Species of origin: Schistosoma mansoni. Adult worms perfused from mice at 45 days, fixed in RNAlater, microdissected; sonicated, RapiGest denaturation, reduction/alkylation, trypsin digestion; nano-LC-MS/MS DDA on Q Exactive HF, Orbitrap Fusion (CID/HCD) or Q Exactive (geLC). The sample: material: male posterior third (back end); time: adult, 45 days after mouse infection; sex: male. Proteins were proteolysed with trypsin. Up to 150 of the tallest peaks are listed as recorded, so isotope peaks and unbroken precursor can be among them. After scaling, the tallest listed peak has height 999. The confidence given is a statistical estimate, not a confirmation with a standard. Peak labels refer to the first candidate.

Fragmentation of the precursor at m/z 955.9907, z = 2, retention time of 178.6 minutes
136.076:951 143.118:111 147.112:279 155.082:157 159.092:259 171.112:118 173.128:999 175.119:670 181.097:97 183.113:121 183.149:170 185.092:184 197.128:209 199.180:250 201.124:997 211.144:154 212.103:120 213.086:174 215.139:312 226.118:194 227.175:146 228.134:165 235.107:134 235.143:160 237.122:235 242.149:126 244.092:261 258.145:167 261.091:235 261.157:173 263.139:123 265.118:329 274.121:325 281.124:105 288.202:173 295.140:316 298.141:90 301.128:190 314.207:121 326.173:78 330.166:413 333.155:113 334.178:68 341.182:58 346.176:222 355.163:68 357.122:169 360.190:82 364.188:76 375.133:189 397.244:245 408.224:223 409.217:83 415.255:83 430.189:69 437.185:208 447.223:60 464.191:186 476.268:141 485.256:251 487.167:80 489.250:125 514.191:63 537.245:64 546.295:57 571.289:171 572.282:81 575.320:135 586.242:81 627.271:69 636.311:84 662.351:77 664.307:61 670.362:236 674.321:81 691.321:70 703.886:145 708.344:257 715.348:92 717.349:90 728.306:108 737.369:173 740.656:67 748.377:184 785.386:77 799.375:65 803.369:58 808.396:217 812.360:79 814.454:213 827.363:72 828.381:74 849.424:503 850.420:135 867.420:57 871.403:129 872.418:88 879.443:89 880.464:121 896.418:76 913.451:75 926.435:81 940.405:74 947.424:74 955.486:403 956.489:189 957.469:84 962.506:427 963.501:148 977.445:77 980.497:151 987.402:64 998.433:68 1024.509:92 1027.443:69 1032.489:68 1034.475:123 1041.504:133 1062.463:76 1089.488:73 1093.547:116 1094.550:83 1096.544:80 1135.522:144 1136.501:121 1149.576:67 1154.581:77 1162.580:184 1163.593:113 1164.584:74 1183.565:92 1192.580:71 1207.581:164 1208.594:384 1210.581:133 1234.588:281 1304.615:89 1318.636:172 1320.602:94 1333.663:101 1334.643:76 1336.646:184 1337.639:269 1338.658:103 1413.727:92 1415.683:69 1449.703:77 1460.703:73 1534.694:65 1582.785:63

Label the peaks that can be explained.
147.112 [y1] | 261.157 [y2] | 408.224 [y3] | 571.289 [y4] | 708.344 [y5] | 871.403 [y6] | 1034.475 [y7] | 1135.522 [y8] | 1234.588 [y9] | 1333.663 [y10] | 201.124 [b2] | 314.207 [b3] | 415.255 [b4] | 691.321 [y5-NH3] | 183.113 [b2-H2O] | 397.244 [b4-H2O] | 173.128 [a2] | 346.176 [internal TYV-H2O] | 364.188 [internal TYV] | 464.191 [internal YYH] | 136.076 [imm(Y)]

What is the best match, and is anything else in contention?
  SIITYVVTYYHYFNK	high